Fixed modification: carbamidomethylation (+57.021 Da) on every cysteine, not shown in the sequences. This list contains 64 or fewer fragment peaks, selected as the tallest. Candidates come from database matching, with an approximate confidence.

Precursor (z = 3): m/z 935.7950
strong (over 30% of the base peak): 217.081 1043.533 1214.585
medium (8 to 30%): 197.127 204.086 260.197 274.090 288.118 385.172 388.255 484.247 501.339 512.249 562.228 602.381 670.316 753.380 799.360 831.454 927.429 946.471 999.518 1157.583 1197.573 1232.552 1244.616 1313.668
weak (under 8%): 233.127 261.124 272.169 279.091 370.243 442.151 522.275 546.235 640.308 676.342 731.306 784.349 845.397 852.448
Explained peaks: internal PV 197.127, b2+ 217.081, y2+ 260.197, b3+ 288.118, y3-H2O+ 370.243, b4+ 385.172, y3+ 388.255, b5+ 484.247, y4+ 501.339, internal PVWE 512.249, y9++ 522.275, y5+ 602.381, internal PVWEQ 640.308, b6+ 670.316, b7+ 799.360, y7+ 831.454, b8+ 927.429, y8+ 946.471, y9+ 1043.533, y10+ 1157.583, y11-NH3+ 1197.573, y11+ 1214.585, b11+ 1232.552, y12+ 1313.668
Candidates, best first:
#1 TDAPVWEQGFTFLVGNPDNDTLQLK, 99%
Mods: none; Molecular formula: C127H189N31O41; Monoisotopic mass: 2804.3657 Da; Error: -0.9 ppm; Bond coverage: 18 of 24; Precursor neutral mass: 2804.363 Da

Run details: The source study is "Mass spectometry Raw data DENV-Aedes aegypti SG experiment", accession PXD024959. The study's record names Aedes aegypti and Dengue virus. The study looks for Aedes aegypti salivary gland proteins that bind dengue virus particles. Sucrose-purified DENV2 virions were incubated with or without salivary gland extract, re-purified on a sucrose gradient and analysed by LC-MS/MS in three biological replicates. Candidate binders were then tested by RNAi in cells and mosquitoes. Proteins were subjected to digestion with trypsin.